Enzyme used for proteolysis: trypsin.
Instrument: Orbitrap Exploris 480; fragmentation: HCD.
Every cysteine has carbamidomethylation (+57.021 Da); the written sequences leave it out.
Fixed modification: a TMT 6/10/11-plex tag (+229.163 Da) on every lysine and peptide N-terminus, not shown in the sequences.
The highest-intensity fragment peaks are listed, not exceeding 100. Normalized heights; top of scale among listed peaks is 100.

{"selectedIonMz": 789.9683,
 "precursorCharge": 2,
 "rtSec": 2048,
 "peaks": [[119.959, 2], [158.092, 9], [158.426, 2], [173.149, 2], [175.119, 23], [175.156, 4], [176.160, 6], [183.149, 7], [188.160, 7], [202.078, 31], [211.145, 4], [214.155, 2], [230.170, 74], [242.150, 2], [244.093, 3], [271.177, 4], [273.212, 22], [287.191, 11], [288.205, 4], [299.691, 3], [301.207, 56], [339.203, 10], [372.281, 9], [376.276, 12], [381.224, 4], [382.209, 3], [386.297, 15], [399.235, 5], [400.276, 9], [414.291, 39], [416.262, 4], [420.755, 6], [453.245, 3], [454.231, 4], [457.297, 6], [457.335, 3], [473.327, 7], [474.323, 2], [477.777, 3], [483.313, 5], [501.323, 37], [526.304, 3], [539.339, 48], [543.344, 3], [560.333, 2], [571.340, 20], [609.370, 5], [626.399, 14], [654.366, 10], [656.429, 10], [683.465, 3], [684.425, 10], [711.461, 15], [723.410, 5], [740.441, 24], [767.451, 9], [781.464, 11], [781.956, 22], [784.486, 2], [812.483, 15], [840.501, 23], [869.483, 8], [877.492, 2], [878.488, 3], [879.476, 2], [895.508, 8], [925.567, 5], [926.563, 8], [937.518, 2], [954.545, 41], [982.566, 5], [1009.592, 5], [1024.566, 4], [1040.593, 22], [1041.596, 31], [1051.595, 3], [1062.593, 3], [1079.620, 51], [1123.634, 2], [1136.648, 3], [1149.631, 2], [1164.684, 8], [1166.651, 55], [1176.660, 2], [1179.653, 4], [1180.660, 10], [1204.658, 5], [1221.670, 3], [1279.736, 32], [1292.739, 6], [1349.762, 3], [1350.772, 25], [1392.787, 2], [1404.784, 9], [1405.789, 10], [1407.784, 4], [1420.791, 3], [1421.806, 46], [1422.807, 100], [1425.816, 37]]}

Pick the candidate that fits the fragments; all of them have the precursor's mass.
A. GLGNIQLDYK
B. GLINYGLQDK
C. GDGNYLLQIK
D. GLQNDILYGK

Answer A: GLGNIQLDYK.

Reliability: 99%
Fragment assignments: 230.170 (whole tag); 287.191 (b1); 372.281 (a2); 376.276 (y1); 400.276 (b2); 457.297 (b3); 539.339 (y2); 543.344 (a4); 571.340 (b4); 654.366 (y3); 656.429 (a5); 684.425 (b5); 767.451 (y4); 784.486 (a6); 812.483 (b6); 877.492 (y5-18); 878.488 (y5-17); 895.508 (y5); 925.567 (b7); 1040.593 (b8); 1179.653 (y8); 1292.739 (y9)